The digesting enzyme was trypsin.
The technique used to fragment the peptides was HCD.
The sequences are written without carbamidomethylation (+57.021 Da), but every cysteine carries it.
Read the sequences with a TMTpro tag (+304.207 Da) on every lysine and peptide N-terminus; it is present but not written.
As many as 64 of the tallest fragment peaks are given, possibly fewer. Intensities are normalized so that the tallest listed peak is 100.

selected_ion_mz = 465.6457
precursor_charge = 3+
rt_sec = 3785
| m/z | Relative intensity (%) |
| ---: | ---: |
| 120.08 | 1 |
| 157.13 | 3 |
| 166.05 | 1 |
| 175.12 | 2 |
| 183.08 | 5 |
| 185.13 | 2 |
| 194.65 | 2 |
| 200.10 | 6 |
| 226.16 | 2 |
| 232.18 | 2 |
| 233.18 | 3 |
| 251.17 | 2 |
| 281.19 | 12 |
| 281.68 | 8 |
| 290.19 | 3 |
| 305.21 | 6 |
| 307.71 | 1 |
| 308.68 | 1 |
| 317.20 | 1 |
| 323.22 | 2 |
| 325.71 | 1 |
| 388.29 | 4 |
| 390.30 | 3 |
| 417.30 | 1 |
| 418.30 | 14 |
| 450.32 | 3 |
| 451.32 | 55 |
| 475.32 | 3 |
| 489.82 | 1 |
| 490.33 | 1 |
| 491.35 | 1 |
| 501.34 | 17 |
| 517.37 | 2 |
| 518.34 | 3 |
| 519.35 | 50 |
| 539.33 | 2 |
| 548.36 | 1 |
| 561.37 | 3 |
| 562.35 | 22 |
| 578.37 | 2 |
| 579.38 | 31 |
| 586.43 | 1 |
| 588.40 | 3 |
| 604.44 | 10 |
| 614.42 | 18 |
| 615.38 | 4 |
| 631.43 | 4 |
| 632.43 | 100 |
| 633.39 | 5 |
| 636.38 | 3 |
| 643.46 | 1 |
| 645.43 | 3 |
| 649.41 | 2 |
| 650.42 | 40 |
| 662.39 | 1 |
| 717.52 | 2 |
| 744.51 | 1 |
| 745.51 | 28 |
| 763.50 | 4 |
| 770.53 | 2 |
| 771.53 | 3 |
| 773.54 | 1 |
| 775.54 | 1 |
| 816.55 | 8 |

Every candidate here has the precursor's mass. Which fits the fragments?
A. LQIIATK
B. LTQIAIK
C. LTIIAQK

The answer is LTIIAQK, option C. Matched ions (b and y): 3 for A, 4 for B and 12 for C.

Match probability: 0.98
Labelled peaks: 632.43 b3 | 451.32 y1 | 519.35 b2 | 650.42 y3 | 579.38 y2 | 745.51 b4 | 562.35 y2-NH3 | 614.42 b3-H2O | 501.34 b2-H2O | 418.30 b1 | 604.44 a3 | 281.68 y2-NH3²⁺ | 816.55 b5 | 305.21 whole tag | 200.10 internal-AQ | 633.39 y3-NH3 | 763.50 y4 | 561.37 y2-H2O | 290.19 y2²⁺ | 390.30 a1 | 157.13 internal-IA-CO | 185.13 internal-IA | 226.16 y1²⁺ | 717.52 a4 | 325.71 y3²⁺ | 317.20 y3-NH3²⁺ | 491.35 a2